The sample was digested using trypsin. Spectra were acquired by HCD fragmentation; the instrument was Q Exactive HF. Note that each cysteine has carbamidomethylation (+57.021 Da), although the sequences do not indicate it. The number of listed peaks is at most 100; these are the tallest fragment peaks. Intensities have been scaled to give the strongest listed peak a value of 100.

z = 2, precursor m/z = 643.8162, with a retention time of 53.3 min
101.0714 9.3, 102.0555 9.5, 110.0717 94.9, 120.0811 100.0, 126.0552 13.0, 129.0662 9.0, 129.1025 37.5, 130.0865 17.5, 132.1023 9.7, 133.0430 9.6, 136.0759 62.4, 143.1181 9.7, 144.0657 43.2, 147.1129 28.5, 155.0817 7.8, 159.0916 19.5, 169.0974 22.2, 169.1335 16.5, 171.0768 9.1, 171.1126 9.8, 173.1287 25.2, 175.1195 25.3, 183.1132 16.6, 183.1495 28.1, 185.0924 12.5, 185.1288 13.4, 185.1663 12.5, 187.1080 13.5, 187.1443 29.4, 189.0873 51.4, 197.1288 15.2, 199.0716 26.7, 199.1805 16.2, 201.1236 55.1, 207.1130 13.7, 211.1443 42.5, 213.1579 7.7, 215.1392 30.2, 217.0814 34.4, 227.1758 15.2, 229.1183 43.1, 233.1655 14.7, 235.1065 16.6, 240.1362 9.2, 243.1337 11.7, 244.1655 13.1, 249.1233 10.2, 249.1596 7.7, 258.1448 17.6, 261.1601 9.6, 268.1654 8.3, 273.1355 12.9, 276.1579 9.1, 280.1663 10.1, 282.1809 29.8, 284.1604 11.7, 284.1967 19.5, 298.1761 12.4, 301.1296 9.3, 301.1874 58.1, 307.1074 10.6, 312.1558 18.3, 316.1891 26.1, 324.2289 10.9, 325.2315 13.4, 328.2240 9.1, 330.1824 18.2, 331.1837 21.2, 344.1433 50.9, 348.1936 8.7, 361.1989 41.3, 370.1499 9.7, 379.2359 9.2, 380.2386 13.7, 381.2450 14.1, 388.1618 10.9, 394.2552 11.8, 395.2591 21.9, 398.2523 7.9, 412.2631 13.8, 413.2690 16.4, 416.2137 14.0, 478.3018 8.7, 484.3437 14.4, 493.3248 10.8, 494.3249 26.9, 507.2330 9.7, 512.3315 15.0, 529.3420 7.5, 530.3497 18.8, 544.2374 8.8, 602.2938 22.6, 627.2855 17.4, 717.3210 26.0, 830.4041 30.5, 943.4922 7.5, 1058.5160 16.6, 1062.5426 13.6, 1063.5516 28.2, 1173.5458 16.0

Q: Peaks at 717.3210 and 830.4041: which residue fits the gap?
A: The residue matching the gap of 113.0831 is leucine or isoleucine (L/I), residue mass 113.0841.

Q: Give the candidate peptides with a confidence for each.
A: IDDLLDWDGPK
How sure: confident, 99%

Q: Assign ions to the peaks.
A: y3 (301.19), a2 (201.12), b3 (344.14), b2 (229.12), y1-H2O (129.10), y7 (830.40), y1 (147.11), y6 (717.32), y5 (602.29), immonium W (159.09), y1-NH3 (130.09), y9 (1058.52), y10 (1173.55), y4 (416.21), y2 (244.17), y3-NH3 (284.16), y8 (943.49)

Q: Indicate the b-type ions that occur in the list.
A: b2 and b3.